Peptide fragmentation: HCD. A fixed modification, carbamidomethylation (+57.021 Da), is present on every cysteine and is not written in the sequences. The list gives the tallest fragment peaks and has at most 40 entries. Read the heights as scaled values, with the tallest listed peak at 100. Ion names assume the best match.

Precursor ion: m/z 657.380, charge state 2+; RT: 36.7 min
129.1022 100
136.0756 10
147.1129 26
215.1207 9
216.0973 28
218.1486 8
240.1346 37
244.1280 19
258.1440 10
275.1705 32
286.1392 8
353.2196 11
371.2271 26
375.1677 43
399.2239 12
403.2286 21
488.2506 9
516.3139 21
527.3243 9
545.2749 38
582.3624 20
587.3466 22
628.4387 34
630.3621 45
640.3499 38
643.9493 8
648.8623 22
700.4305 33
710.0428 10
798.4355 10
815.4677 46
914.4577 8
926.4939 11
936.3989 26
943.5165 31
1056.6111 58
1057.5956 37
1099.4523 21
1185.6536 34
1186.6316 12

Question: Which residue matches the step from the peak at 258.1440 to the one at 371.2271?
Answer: Observed 113.0831, residue mass 113.0841, matched to leucine or isoleucine (L/I).

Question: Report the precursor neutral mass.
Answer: In daltons, 1312.745, from (m/z − 1.00728) × 2.

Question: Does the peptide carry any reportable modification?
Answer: No, none.

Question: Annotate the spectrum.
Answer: 129.1022 (y(1)-H2O); 147.1129 (y(1)); 218.1486 (y(2)); 240.1346 (b(2)-H2O); 258.1440 (b(2)); 275.1705 (y(3)); 353.2196 (b(3)-H2O); 371.2271 (b(3)); 399.2239 (y(8)-H2O^2); 403.2286 (y(4)); 516.3139 (y(5)); 587.3466 (y(6)); 648.8623 (precursor-NH3^2); 700.4305 (y(7)); 798.4355 (b(7)); 815.4677 (y(8)); 926.4939 (y(9)-NH3); 943.5165 (y(9)); 1056.6111 (y(10)); 1185.6536 (y(11))

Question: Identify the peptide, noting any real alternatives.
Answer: KELQDLALQGAK
Confidence in the match: 90%
Runners-up: none in contention

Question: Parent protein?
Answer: Chromogranin-A (CHGA, P10645), residues 77 to 88.

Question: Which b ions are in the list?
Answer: b2, b3 and b7.

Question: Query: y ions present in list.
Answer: y1, y2, y3, y4, y5, y6, y7, y8, y9, y10 and y11.